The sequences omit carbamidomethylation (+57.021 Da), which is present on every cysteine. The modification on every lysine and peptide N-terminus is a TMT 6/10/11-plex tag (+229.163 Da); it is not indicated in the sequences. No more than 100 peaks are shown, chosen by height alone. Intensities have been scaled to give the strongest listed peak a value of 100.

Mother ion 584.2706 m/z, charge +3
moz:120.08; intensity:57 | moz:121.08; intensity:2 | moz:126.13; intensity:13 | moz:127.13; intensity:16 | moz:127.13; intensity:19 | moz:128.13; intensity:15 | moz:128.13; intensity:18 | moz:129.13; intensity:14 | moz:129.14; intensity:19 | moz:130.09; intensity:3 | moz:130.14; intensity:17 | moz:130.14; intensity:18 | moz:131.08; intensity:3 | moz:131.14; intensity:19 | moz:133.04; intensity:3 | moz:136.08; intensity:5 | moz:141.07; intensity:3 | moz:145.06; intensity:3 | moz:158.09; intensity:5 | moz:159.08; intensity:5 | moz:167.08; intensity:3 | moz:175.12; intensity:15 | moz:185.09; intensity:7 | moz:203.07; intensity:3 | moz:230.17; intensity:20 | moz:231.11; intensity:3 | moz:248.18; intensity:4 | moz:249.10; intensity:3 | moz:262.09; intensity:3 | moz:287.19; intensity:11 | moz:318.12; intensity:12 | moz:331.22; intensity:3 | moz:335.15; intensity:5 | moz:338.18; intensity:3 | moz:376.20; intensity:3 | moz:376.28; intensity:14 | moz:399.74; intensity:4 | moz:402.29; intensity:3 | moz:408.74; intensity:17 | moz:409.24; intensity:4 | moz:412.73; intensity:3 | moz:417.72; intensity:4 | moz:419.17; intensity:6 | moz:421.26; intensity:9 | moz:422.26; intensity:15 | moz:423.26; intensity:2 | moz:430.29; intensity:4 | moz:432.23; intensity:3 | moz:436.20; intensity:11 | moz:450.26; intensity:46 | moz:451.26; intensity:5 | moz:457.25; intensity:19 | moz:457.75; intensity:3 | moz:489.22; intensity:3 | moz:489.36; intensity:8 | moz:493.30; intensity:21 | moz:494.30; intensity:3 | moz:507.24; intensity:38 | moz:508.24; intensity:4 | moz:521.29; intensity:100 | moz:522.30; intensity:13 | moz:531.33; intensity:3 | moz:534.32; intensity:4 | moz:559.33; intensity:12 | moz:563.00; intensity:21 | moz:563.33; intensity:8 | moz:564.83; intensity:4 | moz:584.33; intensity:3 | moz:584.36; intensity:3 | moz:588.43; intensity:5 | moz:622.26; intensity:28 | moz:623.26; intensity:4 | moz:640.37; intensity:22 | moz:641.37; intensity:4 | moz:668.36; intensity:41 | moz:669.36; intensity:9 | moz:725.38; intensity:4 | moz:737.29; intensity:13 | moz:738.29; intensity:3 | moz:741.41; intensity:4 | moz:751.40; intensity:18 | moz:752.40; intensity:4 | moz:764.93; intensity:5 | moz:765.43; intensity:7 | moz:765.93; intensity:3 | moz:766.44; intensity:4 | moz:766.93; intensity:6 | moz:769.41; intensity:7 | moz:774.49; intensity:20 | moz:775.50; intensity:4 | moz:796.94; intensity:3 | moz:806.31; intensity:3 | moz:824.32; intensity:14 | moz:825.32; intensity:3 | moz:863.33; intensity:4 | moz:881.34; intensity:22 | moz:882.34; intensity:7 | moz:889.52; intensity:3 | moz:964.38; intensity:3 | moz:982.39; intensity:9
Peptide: GYAFTTGSDDATCR, 0.99
PTMs: only the fixed ones; Formula: C70[13C]4H112N19[15N]O27S; Calculated mass: 1749.7831 Da; Mass error: +3.9 ppm; Share of listed intensity explained: 77%; Bonds covered: 13 of 13; Species: Mus musculus; Neutral mass: 1749.790 Da; Specificity: one end was not made by the enzyme; Order not shown by the fragments: none
Ion assignments: 120.08 [imm(F)] | 121.08 [imm(F) iso1] | 126.13 [tag reporter] | 127.13 [tag reporter] | 127.13 [tag reporter] | 128.13 [tag reporter] | 128.13 [tag reporter] | 129.13 [tag reporter] | 129.14 [tag reporter] | 130.14 [tag reporter] | 130.14 [tag reporter] | 131.08 [internal-TG-CO] | 131.14 [tag reporter] | 133.04 [imm(C(cam))] | 136.08 [imm(Y)] | 141.07 [internal-TG-H2O] | 145.06 [internal-GS] | 158.09 [y1-NH3] | 159.08 [internal-TG] | 175.12 [y1] | 203.07 [internal-SD] | 230.17 [intact tag] | 262.09 [internal-TC] | 287.19 [b1] | 318.12 [y2-NH3] | 335.15 [y2] | 419.17 [y3-NH3] | 422.26 [a2] | 423.26 [a2 iso1] | 436.20 [y3] | 450.26 [b2] | 451.26 [b2 iso1] | 489.22 [y4-H2O] | 493.30 [a3] | 494.30 [a3 iso1] | 507.24 [y4] | 508.24 [y4 iso1] | 521.29 [b3] | 522.30 [b3 iso1] | 622.26 [y5] | 623.26 [y5 iso1] | 640.37 [a4] | 641.37 [a4 iso1] | 668.36 [b4] | 669.36 [b4 iso1] | 737.29 [y6] | 738.29 [y6 iso1] | 741.41 [a5] | 751.40 [b5-H2O] | 752.40 [b5-H2O iso1] | 769.41 [b5] | 806.31 [y7-H2O] | 824.32 [y7] | 825.32 [y7 iso1] | 863.33 [y8-H2O] | 881.34 [y8] | 882.34 [y8 iso1] | 964.38 [y9-H2O] | 982.39 [y9]

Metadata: organism=Mus musculus. Sample conditions: material: spinal cord, Triton X-100 insoluble fraction; extract: 0.5% Triton X-100 insoluble fraction. Peptides were produced with trypsin as the protease. Measured on Orbitrap Fusion Lumos.